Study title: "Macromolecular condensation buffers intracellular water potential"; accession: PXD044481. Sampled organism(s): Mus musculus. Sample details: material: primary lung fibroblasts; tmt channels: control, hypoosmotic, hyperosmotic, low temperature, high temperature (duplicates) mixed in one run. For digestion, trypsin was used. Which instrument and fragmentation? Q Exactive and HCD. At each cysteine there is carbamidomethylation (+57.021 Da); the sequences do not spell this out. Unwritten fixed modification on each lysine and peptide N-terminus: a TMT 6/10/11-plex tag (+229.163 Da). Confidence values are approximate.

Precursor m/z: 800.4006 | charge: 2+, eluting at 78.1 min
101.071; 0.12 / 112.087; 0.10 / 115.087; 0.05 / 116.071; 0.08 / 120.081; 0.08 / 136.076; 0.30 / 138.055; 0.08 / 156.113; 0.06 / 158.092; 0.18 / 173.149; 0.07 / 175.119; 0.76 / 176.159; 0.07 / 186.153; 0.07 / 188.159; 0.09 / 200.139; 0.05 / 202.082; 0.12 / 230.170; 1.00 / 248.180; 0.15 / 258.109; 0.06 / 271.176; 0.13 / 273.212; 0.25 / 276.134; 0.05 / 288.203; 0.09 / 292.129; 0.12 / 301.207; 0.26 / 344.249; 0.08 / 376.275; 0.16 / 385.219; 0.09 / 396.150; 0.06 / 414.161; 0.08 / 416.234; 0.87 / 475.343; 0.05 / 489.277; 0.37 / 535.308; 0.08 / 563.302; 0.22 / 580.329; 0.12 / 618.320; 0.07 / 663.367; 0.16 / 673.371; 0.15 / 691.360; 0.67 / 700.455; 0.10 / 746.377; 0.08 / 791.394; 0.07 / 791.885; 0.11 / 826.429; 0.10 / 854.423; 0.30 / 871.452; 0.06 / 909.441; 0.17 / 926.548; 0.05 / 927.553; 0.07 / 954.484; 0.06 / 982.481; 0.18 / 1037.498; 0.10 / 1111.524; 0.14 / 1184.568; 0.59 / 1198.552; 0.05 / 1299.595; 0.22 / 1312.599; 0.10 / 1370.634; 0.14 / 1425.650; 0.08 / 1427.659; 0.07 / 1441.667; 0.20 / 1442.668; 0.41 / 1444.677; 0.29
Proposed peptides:
1. ADFQYQESNLR - 0.99
Modified residues: only the fixed ones
Molecular formula: C67[13C]4H107N18[15N]O23
Monoisotopic mass: 1598.7892 Da
Precursor mass error: -1.6 ppm
Backbone bonds with an ion: 10 of 10
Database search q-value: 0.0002
Source protein: Protein FAM76B (Fam76b, Q80XP8)
Position in protein: 282-292
Order not fixed by the main ion series: none
Fragment matches: {"101.071": "Imm-Q", "112.087": "Imm-R-NH3", "120.081": "Imm-F", "136.076": "Imm-Y", "158.092": "y1-NH3", "175.119": "y1", "202.082": "internal-SN", "230.170": "intact tag", "258.109": "internal-QE", "271.176": "y2-NH3", "273.212": "a1", "276.134": "internal-FQ", "288.203": "y2", "292.129": "internal-QY", "301.207": "b1", "385.219": "y3-NH3", "416.234": "b2", "489.277": "y4", "535.308": "a3", "563.302": "b3", "618.320": "y5", "663.367": "a4", "691.360": "b4", "746.377": "y6", "791.394": "p-H2O++", "791.885": "p-NH3++", "826.429": "a5", "854.423": "b5", "909.441": "y7", "954.484": "a6", "982.481": "b6", "1037.498": "y8", "1111.524": "b7", "1184.568": "y9", "1198.552": "b8", "1299.595": "y10", "1312.599": "b9"}